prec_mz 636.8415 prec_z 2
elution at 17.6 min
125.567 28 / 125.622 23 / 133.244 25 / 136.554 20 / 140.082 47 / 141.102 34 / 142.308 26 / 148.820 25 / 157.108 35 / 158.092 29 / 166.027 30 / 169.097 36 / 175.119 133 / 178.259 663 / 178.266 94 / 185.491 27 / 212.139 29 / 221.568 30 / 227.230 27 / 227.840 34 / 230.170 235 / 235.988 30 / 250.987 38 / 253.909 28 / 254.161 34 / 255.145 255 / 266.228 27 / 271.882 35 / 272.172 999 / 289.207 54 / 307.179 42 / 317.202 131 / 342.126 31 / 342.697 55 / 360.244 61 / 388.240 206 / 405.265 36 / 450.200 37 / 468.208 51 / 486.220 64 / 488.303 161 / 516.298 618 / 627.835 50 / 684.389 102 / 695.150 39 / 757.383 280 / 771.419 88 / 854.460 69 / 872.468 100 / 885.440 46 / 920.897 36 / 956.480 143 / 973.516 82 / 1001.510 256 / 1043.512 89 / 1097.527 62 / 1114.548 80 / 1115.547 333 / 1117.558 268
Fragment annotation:
  141.102 PA-CO internal
  157.108 y1-H2O
  158.092 y1-NH3
  169.097 PA internal
  175.119 y1
  230.170 tag ion
  254.161 y2-H2O
  255.145 y2-NH3
  272.172 y2
  289.207 a1
  317.202 b1
  360.244 a2
  388.240 b2
  486.220 PASTE internal
  488.303 a3
  516.298 b3
  627.835 precursor-H2O²⁺
  684.389 b5
  757.383 y7
  771.419 b6
  854.460 b7-H2O
  872.468 b7
  885.440 y8
  956.480 y9
  973.516 a8
  1001.510 b8
Possible sequences:
#1 [TMT6plex]-SAQPASTEPR (prob. 99%)
Modified residues: a TMT 6/10/11-plex tag on the N-terminus
Molecular formula: C50[13C]4H90N15[15N]O19
Calculated monoisotopic mass: 1271.6673 Da
Explained intensity: 64%
Bond coverage: 8 of 9
Neutral mass: 1271.668 Da
Residues the ladder does not order: P4-A5

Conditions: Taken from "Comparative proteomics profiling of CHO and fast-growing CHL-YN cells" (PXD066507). Organism(s): Cricetulus griseus. Enzyme used for proteolysis: trypsin. Instrument used: Orbitrap Fusion Lumos. Fragmentation used: HCD.